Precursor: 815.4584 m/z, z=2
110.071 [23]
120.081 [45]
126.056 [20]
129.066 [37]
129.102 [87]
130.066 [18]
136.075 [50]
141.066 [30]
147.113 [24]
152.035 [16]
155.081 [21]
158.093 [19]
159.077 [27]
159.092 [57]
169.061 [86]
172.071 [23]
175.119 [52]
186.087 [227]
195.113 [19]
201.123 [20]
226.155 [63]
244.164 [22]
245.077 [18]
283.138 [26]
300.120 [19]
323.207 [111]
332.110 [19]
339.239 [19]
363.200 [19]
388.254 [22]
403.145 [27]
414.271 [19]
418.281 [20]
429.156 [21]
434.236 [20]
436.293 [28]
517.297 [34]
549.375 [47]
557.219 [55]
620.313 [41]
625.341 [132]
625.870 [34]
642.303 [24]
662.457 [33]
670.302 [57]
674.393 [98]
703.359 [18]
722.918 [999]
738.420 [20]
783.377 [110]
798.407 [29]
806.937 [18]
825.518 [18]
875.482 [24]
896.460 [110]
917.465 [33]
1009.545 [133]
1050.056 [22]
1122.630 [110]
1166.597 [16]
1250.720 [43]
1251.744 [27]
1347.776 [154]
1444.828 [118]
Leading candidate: GQPPKLLIYWASTR
Match confidence: near certain, 99%
Modifications: none; Calculated mass: 1628.9039 Da; Precursor error: -1.0 ppm; Protein match: Immunoglobulin kappa variable 4-1 (IGKV4-1, P06312); Organism: Homo sapiens
Fragment ions: Imm-Y at 136.075 | internal AS-H2O at 141.066 | a2 at 158.093 | internal AS at 159.077 | Imm-W at 159.092 | b2-NH3 at 169.061 | y1 at 175.119 | b2 at 186.087 | internal PP at 195.113 | internal PK at 226.155 | b3 at 283.138 | internal PPK at 323.207 | internal PKL at 339.239 | y3 at 363.200 | y4 at 434.236 | internal PPKL at 436.293 | internal PPKLL at 549.375 | y5 at 620.313 | y10^2 at 625.870 | internal PPKLLI at 662.457 | y11^2 at 674.393 | y12^2 at 722.918 | y6 at 783.377 | p-NH3^2 at 806.937 | y7 at 896.460 | y8 at 1009.545 | y9 at 1122.630 | y10 at 1250.720 | y11 at 1347.776 | y12 at 1444.828

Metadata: Sample origin: Homo sapiens. Experimental condition: material: urine; clinical group: healthy; extract: protein fraction (ultrafiltration retentate, digested); fraction: fraction 6; method: LC-MS/MS, Q Exactive. Acquired with HCD fragmentation.